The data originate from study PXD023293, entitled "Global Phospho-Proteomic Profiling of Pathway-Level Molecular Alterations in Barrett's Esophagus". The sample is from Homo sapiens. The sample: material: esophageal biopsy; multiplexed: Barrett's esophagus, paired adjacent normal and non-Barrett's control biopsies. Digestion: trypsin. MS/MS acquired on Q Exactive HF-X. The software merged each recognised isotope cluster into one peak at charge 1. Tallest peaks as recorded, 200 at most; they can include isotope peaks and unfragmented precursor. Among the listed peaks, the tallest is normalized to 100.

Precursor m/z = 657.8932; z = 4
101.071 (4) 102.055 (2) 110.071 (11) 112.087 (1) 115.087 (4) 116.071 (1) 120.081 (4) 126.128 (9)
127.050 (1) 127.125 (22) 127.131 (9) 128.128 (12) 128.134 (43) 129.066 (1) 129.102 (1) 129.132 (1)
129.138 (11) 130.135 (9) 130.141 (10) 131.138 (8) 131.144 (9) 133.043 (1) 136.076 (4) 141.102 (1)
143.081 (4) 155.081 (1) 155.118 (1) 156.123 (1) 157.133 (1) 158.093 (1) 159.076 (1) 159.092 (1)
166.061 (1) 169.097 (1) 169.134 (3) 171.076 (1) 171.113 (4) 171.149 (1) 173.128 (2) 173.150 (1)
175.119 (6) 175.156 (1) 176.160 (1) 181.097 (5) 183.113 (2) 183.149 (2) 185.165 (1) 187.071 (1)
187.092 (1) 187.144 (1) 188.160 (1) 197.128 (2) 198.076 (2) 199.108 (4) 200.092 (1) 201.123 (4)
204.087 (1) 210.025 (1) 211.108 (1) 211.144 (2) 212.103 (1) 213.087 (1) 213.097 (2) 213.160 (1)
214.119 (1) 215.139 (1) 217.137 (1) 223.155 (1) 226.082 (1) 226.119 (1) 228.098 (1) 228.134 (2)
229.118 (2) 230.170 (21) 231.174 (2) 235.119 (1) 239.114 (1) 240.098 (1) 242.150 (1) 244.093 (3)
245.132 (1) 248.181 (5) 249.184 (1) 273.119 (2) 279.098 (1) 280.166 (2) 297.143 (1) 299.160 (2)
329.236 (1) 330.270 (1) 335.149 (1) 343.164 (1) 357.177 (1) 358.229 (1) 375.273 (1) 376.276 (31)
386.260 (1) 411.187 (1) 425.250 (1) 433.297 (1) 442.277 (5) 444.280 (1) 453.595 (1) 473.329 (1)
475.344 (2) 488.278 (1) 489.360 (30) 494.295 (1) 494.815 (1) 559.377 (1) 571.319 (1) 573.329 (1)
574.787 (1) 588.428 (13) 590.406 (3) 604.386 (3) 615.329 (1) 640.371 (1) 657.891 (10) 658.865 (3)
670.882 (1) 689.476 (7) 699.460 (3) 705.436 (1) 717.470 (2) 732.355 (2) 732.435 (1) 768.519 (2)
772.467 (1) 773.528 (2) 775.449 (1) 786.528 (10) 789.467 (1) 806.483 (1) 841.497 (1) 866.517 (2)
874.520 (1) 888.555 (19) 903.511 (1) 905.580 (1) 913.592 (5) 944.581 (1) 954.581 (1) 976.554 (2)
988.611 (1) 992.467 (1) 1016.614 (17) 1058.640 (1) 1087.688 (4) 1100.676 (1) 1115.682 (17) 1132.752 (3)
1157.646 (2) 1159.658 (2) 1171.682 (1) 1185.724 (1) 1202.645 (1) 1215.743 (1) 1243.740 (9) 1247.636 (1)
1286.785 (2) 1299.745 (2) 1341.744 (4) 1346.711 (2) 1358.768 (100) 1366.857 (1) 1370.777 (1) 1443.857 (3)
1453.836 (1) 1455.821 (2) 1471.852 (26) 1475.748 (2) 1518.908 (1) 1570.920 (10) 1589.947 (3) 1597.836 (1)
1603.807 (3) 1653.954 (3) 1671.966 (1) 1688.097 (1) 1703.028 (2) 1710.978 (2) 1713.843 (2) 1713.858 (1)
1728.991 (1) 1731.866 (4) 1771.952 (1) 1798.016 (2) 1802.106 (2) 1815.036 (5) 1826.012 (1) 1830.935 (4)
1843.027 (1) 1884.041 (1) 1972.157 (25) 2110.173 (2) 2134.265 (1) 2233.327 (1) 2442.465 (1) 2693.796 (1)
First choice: (+229.16)-SK(+229.16)VDQVQDIVTGNPTVIK(+229.16), probability 0.99
Theoretical neutral mass: 2627.5467 Da
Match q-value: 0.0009
Species: Homo sapiens
Labelled peaks: 1358.77 b8 | 128.13 tag reporter | 376.28 y1 | 489.36 y2 | 1471.85 b9 | 127.13 tag reporter | 230.17 intact tag | 888.56 b4 | 1115.68 b6 | 1016.61 b5 | 588.43 y3 | 128.13 tag reporter | 129.14 tag reporter | 130.14 tag reporter | 786.53 y5 | 657.89 p++++ | 1570.92 b10 | 1243.74 b7 | 127.13 tag reporter | 130.14 tag reporter | 131.14 tag reporter | 126.13 tag reporter | 131.14 tag reporter | 689.48 y4 | 181.10 int PT-H2O | 1815.04 a13 | 442.28 y6-NH3++ | 201.12 int VT | 171.11 int PT-CO | 1087.69 a6 | 101.07 immonium Q | 1341.74 b8-NH3 | 199.11 int PT | 1443.86 a9 | 244.09 int DQ | 1653.95 b11-H2O | 273.12 int TGN | 768.52 y5-H2O | 183.11 int VT-H2O | 773.53 b3 | 228.13 int QV | 173.13 int VT-CO | 231.17 intact tag isotope | 1710.98 b12-H2O | 229.12 int DI | 129.13 tag reporter | 1671.97 b11 | 1728.99 b12 | 1058.64 y8 | 185.17 int IV-CO | 343.16 int VDQ | 159.08 int TG | 357.18 int QDI | 213.16 int IV | 1215.74 a7 | 670.88 b8-H2O++ | 212.10 int NP | 1453.84 b9-H2O | 1826.01 b13-NH3 | 1843.03 b13